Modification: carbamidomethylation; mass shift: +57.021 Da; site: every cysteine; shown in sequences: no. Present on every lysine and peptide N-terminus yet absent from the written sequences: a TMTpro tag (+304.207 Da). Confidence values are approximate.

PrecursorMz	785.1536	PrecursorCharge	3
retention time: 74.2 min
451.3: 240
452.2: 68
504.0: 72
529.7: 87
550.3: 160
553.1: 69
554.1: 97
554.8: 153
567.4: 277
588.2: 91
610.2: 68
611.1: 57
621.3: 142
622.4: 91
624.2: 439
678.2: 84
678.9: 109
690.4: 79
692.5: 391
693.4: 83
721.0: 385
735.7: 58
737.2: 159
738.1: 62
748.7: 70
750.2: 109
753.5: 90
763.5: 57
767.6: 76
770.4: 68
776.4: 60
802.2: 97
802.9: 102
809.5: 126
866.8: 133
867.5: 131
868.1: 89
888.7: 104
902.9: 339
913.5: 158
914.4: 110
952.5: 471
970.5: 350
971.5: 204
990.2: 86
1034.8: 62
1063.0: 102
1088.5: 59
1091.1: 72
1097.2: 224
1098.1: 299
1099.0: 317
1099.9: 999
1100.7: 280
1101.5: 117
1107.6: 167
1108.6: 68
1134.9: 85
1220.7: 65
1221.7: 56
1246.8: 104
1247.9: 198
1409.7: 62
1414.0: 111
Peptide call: KPTVVLHGYEAVK - 99%
Elemental formula: C91[13C]21H184N20[15N]6O27
Precursor error: +1.6 ppm
Bonds covered: 9 of 12
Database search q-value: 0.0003
Precursor neutral mass: 2352.439 Da
Residues whose order the peaks leave open: K1-V4
Assigned peaks: 451.3 = y1, 452.2 = y1+i, 550.3 = y2, 554.8 = y7^2, 567.4 = b5^2, 621.3 = y3, 624.2 = b6^2, 692.5 = b7^2, 721.0 = b8^2, 802.9 = b9^2, 866.8 = b10^2, 902.9 = b11^2, 913.5 = y5, 914.4 = y5+i, 952.5 = b12^2, 970.5 = y6, 971.5 = y6+i, 1034.8 = b4, 1107.6 = y7, 1108.6 = y7+i, 1220.7 = y8, 1221.7 = y8+i, 1246.8 = b6

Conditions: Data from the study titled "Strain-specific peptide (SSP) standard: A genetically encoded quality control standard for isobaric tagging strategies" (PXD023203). The sample under study is from Mus musculus. Recorded for this sample: material: liver; mixed channels: liver from 8 mouse strains (129S1/SvImJ, A/J, C57BL/6J, CAST/EiJ, NOD/ShiLtJ, NZO/HlLtJ, PWK/PhJ, WSB/EiJ). Peptides were produced with trypsin as the protease. The peptide ions were fragmented by CID; the mass spectrometer was Orbitrap Eclipse. Fragment m/z values are accurate only to about 0.5.